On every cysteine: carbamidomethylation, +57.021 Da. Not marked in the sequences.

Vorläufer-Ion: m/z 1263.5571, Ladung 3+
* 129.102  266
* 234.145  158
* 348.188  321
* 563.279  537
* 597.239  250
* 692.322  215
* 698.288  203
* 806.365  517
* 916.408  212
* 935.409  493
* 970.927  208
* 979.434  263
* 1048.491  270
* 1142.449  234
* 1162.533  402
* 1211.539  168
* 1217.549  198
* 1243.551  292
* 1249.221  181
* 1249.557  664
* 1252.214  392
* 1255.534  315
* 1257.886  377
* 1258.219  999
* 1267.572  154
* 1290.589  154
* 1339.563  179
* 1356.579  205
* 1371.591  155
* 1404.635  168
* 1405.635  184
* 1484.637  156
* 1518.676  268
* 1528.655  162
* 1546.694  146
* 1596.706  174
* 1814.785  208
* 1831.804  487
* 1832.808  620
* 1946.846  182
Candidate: no reliable match

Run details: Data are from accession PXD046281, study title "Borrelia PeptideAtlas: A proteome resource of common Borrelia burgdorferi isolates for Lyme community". The sample was obtained from Borreliella burgdorferi. Sample conditions: run type: fraction series; strain: B31-5A4; extract: total proteome, high pH reversed-phase fractionation; fraction: fraction 6.